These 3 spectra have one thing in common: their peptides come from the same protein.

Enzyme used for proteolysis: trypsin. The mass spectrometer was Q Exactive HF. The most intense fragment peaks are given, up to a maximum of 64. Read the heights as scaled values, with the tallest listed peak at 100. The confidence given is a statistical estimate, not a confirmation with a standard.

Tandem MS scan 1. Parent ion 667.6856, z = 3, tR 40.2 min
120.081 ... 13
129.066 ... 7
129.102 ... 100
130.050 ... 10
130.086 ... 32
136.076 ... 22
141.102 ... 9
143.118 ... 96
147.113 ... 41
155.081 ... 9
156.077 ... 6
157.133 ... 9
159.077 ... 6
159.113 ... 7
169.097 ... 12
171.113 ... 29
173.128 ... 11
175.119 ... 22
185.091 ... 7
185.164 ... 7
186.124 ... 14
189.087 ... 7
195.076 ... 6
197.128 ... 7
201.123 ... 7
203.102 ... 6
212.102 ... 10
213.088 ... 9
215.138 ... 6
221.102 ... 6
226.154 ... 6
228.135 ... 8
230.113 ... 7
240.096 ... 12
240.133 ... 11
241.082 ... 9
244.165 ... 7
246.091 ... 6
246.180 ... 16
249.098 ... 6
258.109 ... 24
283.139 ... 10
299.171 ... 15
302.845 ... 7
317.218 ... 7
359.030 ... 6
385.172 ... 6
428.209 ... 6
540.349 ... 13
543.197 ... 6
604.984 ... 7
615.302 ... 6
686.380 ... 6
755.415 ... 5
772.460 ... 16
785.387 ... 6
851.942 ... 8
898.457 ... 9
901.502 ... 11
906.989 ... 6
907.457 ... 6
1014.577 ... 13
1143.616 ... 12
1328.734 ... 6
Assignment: AVQEMNGKEIEGREIAVK
ID confidence: confident, 99%
Alternatives: -
Assigned peaks:
y1-H2O: 129.102
a2: 143.118
y1: 147.113
y1-NH3: 130.086
b2: 171.113
y2: 246.180
y7: 772.460
b3: 299.171
y9: 1014.577
y10: 1143.616
y8: 901.502
y15^2: 851.942
y3: 317.218
y3^2: 159.113
b4: 428.209
y12: 1328.734
b11^2: 615.302
y16-NH3^2: 907.457

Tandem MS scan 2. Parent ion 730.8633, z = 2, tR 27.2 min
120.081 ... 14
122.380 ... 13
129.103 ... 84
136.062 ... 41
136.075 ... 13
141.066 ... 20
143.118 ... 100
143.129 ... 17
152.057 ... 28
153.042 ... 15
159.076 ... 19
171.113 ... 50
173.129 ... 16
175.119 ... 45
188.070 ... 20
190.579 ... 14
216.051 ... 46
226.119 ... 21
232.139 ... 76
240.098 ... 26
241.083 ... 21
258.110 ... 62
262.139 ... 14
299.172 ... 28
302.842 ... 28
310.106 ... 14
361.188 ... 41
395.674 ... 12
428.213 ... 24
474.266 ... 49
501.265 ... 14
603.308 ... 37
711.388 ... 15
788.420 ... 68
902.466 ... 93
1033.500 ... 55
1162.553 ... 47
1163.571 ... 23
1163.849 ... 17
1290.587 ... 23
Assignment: AVQEMNGKEIEGR
ID confidence: confident, 99%
Alternatives: -
Assigned peaks:
a2: 143.118
y8: 902.466
y2: 232.139
y7: 788.420
int. QE: 258.110
y9: 1033.500
b2: 171.113
y4: 474.266
y10: 1162.553
y1: 175.119
y3: 361.188
y5: 603.308
b3: 299.172
int. QE-H2O: 240.098
b4: 428.213
y11: 1290.587

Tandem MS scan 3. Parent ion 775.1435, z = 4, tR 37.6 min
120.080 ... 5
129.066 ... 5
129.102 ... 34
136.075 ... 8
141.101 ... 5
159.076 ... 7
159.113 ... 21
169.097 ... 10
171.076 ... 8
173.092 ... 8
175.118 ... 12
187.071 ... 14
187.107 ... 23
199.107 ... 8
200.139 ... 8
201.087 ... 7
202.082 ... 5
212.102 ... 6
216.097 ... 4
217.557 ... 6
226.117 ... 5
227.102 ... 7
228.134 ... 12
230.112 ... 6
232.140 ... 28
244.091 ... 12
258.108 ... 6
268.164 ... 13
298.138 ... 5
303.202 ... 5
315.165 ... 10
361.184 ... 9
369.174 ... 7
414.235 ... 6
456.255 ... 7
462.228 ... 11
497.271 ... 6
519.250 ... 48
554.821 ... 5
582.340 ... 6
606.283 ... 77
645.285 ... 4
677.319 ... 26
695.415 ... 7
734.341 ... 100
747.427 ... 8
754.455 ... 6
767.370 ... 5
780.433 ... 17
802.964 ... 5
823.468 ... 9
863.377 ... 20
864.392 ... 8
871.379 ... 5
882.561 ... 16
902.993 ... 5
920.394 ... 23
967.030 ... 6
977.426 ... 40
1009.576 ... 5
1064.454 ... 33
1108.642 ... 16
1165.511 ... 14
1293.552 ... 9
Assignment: VSVQLARKPEPAEAKAEGATSGGEGASGTEGR
ID confidence: confident, 99%
Alternatives: -
Assigned peaks:
y8: 734.341
y6: 606.283
y5: 519.250
y11: 977.426
y12: 1064.454
y2: 232.140
y7: 677.319
y10: 920.394
b2: 187.107
a2: 159.113
y9: 863.377
b8: 882.561
b10: 1108.642
y13: 1165.511
int. EG: 187.071
b3-H2O: 268.164
int. VQ: 228.134
int. GGE: 244.091
y1: 175.118
y4: 462.228
int. SVQ: 315.165
b2-H2O: 169.097
y15: 1293.552
y3: 361.184
int. AT: 173.092
int. PE-CO: 199.107
int. AK: 200.139
int. PE: 227.102
int. AS: 159.076
int. PAEA: 369.174
int. AE: 201.087
b7: 754.455
b4: 414.235
int. GAT: 230.112
int. AEG: 258.108
int. GAT-H2O: 212.102
int. PAEAK: 497.271
b19^2: 967.030
b17^2: 902.993
b10^2: 554.821
int. GA: 129.066
b15^2: 802.964
int. SGG: 202.082
int. EPA: 298.138
int. GAS: 216.097

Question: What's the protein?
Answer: 28 kDa ribonucleoprotein, chloroplastic (ALT_6542, A0AAN4PS04, Aspergillus lentulus).

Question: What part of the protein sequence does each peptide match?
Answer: VSVQLARKPEPAEAKAEGATSGGEGASGTEGR (112-143), AVQEMNGKEIEGR (301-313), AVQEMNGKEIEGREIAVK (301-318).

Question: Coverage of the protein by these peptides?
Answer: 14% coverage, from 50 of 355 residues.